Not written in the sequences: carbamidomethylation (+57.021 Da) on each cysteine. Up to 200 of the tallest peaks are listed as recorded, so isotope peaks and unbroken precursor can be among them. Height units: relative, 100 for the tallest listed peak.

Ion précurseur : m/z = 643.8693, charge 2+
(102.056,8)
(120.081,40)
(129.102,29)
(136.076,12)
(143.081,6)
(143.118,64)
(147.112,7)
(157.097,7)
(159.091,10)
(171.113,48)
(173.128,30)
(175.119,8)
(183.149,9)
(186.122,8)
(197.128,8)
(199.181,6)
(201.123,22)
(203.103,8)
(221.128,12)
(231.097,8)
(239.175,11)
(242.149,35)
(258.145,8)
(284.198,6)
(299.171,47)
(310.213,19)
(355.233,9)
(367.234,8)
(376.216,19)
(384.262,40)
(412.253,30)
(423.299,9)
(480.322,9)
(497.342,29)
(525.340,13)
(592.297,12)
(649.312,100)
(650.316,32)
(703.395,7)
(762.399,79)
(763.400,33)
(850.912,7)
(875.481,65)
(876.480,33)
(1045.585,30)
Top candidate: GLAGLLLGSETQK (confidence 0.99)
PTMs: none; Mass error: -0.1 ppm; Explained intensity: 76%; Observed mass: 1285.724 Da; Residues whose order the peaks leave open: G1-L2, S9-E10, T11-Q12
Assignments: y1 147.112; y3 376.216; y5 592.297; y6 649.312; y7 762.399; y8 875.481; y10 1045.585; b2 171.113; b3 242.149; b4 299.171; b5 412.253; b6 525.340; y1-H2O 129.102; y2-NH3 258.145; a2 143.118; a5 384.262; a6 497.342; int ET-CO 203.103; int ET 231.097; int GLL 284.198; int LAGL 355.233; E immonium 102.056; y6 iso1 650.316; y7 iso1 763.400; y8 iso1 876.480

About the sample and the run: Cleaved with trypsin. Acquired on Q Exactive HF with HCD.